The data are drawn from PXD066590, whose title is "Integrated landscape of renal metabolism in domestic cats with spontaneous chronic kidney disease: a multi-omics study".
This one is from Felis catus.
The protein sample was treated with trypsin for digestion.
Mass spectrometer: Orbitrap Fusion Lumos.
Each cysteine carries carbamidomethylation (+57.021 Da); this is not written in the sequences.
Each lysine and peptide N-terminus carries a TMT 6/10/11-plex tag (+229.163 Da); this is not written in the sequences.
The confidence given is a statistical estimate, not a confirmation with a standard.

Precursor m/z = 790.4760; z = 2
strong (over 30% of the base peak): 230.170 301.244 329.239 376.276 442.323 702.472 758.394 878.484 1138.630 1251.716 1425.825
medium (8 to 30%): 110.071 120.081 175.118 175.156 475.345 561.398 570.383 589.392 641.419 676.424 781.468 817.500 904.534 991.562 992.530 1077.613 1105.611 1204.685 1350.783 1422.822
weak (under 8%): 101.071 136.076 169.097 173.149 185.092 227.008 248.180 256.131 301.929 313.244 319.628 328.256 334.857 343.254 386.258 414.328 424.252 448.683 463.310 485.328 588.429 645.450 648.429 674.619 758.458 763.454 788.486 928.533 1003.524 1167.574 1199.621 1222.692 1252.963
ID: VLFSSN[+0.9840]GGIVK (0.99)
Elemental formula: C67[13C]8H124N14[15N]2O20 | Calculated mass: 1578.9387 Da | Explained intensity: 71% | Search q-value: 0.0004 | Taxon: Felis catus | Measured neutral mass: 1578.937 Da | Residues the ladder does not order: none
Peaks accounted for: 376.276: y1; 475.345: y2; 588.429: y3; 645.450: y4; 702.472: y5; 817.500: y6; 904.534: y7; 991.562: y8; 1138.630: y9; 1251.716: y10; 329.239: b1; 442.323: b2; 589.392: b3; 676.424: b4; 763.454: b5; 878.484: b6; 992.530: b8; 1105.611: b9; 1204.685: b10; 301.244: a1; 414.328: a2; 561.398: a3; 648.429: a4; 1077.613: a9; 781.468: p-H2O++; 120.081: imm. F; 230.170: whole tag